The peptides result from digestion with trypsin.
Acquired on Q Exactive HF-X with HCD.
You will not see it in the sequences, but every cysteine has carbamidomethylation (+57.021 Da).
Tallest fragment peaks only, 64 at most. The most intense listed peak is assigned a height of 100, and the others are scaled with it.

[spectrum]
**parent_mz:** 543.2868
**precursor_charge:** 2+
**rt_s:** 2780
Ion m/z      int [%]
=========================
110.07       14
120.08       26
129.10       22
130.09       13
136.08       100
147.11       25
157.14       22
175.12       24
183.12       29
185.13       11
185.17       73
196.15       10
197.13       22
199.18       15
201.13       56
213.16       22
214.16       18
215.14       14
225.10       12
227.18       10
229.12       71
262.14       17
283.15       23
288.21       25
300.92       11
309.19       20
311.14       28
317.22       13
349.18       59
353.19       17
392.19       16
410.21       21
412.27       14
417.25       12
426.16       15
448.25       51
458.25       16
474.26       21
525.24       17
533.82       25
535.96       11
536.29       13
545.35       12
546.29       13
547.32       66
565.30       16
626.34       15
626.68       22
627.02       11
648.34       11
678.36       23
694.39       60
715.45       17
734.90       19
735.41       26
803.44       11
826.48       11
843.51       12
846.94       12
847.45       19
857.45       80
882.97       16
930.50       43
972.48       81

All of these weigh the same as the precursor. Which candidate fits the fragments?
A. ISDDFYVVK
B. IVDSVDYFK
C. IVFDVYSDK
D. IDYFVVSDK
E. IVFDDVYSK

D
b and y ion matches: 3 for A, 3 for B, 5 for C, 10 for D and 3 for E.

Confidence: 0.99
Peak identities:
147.11 y1
262.14 y2
349.18 y3
448.25 y4
547.32 y5
694.39 y6
857.45 y7
972.48 y8
229.12 b2
392.19 b3
129.10 y1-H2O
130.09 y1-NH3
201.13 a2
283.15 internal YF-CO
311.14 internal YF
410.21 internal YFV
525.24 internal DYFV
120.08 F immonium
136.08 Y immonium